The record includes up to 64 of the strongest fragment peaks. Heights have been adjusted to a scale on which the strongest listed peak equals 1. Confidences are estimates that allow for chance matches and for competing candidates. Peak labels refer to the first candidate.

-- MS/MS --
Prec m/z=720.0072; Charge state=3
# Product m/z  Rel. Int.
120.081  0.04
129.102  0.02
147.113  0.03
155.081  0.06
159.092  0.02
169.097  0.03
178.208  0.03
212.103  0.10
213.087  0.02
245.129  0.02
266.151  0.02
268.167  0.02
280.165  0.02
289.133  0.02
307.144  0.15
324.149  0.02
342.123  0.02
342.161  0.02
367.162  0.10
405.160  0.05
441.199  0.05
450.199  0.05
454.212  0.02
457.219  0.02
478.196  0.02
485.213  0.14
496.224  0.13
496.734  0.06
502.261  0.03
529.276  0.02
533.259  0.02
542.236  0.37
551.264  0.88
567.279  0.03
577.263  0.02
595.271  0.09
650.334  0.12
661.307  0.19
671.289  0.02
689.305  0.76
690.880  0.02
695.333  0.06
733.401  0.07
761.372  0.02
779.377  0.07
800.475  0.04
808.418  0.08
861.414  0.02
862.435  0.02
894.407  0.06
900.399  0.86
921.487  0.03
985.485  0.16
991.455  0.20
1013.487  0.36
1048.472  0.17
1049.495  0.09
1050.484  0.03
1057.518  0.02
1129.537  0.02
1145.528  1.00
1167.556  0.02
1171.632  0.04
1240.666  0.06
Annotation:
- 120.081: Imm-F
- 129.102: y1-H2O
- 147.113: y1
- 155.081: int PG
- 212.103: int PN
- 213.087: int PD
- 245.129: int FP
- 268.167: int LPG
- 289.133: y2-H2O
- 307.144: y2
- 367.162: int PGPD
- 405.160: int PFC[Carbamidomethyl]
- 441.199: int PDEV
- 454.212: y3
- 457.219: a4
- 485.213: b4
- 542.236: b5
- 551.264: y4
- 595.271: int PGPDEV
- 650.334: y5
- 661.307: a6
- 671.289: b6-H2O
- 689.305: b6
- 761.372: y6-H2O
- 779.377: y6
- 894.407: y7
- 900.399: b8
- 985.485: a9
- 991.455: y8
- 1013.487: b9
- 1048.472: y9
- 1145.528: y10
- 1167.556: b11
Ranking:
1. [Acetyl]-SAFHGFPNLPGPDEVPFC[Carbamidomethyl]K: 99%
Mods: acetylation on the N-terminus and carbamidomethylation on C18; Molecular formula: C100H140N24O28S; Calculated monoisotopic mass: 2156.9990 Da; Mass error: +0.4 ppm; Intensity explained: 84%; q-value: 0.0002; Protein's organism: Trichoplusia ni; Measured neutral mass: 2157.000 Da; Order not fixed by the main ion series: S1-H4, P7-N8

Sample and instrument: Species listed for the study: Spodoptera frugiperda and Trichoplusia ni. The sample: strain: High Five; material: cells; extract: tryptic peptides, high pH reversed-phase prefractionated; method: MaxQuant Andromeda peak list, HCD FTMS. The peptides result from digestion with trypsin. Fragments with a clear isotope pattern were recalculated as singly charged ions.